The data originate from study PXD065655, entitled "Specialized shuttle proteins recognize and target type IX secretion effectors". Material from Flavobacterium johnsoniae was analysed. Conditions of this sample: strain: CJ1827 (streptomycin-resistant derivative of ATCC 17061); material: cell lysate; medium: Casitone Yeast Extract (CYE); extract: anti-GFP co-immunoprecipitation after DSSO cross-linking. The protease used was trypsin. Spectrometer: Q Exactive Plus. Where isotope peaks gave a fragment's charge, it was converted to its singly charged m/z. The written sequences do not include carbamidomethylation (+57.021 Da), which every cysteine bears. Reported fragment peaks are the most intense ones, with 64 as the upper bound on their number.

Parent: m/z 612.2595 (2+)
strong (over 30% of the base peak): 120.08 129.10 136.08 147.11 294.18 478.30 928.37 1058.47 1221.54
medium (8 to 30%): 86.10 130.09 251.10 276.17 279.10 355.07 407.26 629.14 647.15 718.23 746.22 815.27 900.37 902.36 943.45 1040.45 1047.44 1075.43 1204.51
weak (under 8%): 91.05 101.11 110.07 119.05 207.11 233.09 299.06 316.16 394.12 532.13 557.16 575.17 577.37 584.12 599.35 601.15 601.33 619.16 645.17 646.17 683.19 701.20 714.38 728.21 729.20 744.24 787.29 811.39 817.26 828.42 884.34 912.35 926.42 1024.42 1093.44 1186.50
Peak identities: 147.11 y1 +K | 294.18 y2 +F | 407.26 y3 +I | 478.30 y4 +A | 577.37 y5 +V | 279.10 b2 +YD | 394.12 b3 +D | 647.15 b5 +ND(al) | 746.22 b6 +V | 817.26 b7 +A | 129.10 y1-18 | 130.09 y1-17 | 276.17 y2-18 | 629.14 b5-18 | 728.21 b6-18 | 729.20 b6-17 | 251.10 a2 | 619.16 a5 | 718.23 a6 | 86.10 imm L/I | 101.11 imm K | 120.08 imm F | 136.08 imm Y
Candidate: YDDNDVAIFK with an aluminium ion in place of three protons (+23.958 Da); the site is not settled
Certainty: very likely, 90%
Also possible: nothing close
Protein match: Type IX secretion system membrane protein PorP/SprF (Fjoh_3951, A5FCV6)